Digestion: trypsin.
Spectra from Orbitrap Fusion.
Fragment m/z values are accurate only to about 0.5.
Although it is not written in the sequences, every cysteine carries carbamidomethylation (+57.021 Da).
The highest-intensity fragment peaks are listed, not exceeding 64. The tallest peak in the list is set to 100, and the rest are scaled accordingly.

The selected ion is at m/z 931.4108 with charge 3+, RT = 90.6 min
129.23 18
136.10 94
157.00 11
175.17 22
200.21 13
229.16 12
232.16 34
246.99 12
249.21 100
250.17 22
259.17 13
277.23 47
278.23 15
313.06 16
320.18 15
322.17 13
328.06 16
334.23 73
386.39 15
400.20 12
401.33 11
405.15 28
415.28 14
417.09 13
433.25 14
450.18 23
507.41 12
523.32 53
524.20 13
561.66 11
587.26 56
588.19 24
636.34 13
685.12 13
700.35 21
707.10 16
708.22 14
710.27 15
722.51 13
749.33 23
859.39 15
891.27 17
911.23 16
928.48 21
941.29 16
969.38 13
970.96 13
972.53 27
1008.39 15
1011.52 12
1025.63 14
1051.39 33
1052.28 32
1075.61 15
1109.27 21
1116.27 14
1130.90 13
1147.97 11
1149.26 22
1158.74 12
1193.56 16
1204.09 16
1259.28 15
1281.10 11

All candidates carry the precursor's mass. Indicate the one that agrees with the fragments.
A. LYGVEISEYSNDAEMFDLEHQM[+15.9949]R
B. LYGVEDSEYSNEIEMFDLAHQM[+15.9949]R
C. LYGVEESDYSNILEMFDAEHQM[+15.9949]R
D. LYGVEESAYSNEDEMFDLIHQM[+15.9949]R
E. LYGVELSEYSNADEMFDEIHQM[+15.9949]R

D = LYGVEESAYSNEDEMFDLIHQM[+15.9949]R. b and y ions matched: 10 for A, 9 for B, 10 for C, 15 for D and 11 for E.

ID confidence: near certain, 99%
Identified fragments:
- 136.10: Imm-Y
- 175.17: y1
- 249.21: a2
- 259.17: b2-H2O
- 277.23: b2
- 322.17: y2
- 334.23: b3
- 415.28: b4-H2O
- 433.25: b4
- 450.18: y3
- 587.26: y4
- 588.19: y4 isotope
- 700.35: y5
- 859.39: b15++
- 928.48: y7
- 972.53: y15++
- 1051.39: y17++
- 1075.61: y8
- 1116.27: y18++